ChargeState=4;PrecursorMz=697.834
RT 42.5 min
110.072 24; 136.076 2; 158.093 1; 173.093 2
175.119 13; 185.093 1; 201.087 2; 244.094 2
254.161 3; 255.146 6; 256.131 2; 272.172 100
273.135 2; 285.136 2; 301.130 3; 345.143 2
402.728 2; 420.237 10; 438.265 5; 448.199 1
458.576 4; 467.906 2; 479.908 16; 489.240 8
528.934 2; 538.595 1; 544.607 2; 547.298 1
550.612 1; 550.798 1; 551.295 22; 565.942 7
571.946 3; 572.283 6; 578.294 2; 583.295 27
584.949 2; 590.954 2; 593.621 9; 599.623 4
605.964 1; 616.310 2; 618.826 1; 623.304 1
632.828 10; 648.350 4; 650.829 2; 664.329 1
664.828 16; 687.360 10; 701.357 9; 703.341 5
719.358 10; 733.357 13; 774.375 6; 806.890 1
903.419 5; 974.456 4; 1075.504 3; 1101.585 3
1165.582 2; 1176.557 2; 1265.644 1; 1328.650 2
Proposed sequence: [+304.2054]-DLDRVM[+15.9949]DYHFTTAEASTQDPR
Probability: 0.99
Theoretical neutral mass: 2787.3077 Da; Share of listed intensity explained: 68%; Cleavages seen: 15 of 20; Source protein: Branched-chain alpha-ketoacid dehydrogenase kinase (Bckdk, Q00972); Position in protein: 324-344; Neutral mass: 2787.307 Da; Order taken from the database: L2-D3, V5-D7, T17-D19
Fragment assignments: 110.072: imm H, 136.076: imm Y, 158.093: y1-NH3, 173.093: internal TA, 175.119: y1, 201.087: internal AE, 244.094: internal QD, 254.161: y2-H2O, 255.146: y2-NH3, 272.172: y2, 273.135: internal YH-CO, 285.136: internal HF, 301.130: internal YH, 345.143: internal TQD, 402.728: b4++, 420.237: b1, 448.199: internal YHF, 489.240: b9+++, 571.946: b11+++, 572.283: b11+++ 13C, 583.295: b7++, 616.310: y5, 648.350: b3, 664.828: b8++, 703.341: y6, 733.357: b9++, 774.375: y7, 806.890: b10++, 903.419: y8, 974.456: y9, 1075.504: y10, 1101.585: b7-CH4SO, 1165.582: b7, 1176.557: y11, 1328.650: b8

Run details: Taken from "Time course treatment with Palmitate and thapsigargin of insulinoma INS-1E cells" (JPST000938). Sampled organism(s): Rattus rattus. Digestion of the proteins employed trypsin. MS instrument: LTQ Orbitrap Velos | fragmentation: HCD.